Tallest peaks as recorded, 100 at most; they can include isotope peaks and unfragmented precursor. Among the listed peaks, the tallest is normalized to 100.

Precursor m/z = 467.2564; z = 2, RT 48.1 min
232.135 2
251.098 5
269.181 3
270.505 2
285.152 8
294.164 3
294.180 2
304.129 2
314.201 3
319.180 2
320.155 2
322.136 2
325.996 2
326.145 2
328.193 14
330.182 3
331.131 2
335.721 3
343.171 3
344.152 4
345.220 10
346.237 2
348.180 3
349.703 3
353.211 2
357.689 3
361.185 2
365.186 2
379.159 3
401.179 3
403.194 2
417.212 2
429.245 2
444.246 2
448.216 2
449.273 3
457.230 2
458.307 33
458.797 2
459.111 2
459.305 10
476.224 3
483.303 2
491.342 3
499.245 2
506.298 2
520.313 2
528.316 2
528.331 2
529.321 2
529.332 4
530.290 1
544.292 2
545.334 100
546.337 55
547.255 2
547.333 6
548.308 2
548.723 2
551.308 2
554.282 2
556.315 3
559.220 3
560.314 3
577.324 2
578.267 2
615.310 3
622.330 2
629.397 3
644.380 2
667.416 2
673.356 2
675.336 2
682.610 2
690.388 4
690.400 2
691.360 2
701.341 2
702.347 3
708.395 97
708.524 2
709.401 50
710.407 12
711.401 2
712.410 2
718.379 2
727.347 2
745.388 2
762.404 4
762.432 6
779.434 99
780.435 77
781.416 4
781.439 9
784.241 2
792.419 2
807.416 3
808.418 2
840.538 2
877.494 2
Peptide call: GPAYSILGR (99%)
PTMs: none
Theoretical neutral mass: 932.5080 Da
Share of listed intensity explained: 74%
Backbone bonds with an ion: 6 of 8
Observed mass: 932.498 Da
Cleavage: one end was not made by the enzyme
Stretches of unproven order: G1-P2, G8-R9
Fragment matches:
545.334  y5
779.434  y7
708.395  y6
780.435  y7 iso1
546.337  y5 iso1
709.401  y6 iso1
458.307  y4
328.193  y3-NH3
710.407  y6 iso2
459.305  y4 iso1
345.220  y3
781.439  y7 iso2
251.098  internal YS
762.404  y7-NH3
690.388  y6-H2O
232.135  y2
322.136  internal AYS

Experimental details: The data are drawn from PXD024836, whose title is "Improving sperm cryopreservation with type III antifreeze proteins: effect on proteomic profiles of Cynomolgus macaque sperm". Experimental condition: organism: Macaca fascicularis; material: sperm. Protein digestion was performed with trypsin. Which instrument? timsTOF Pro.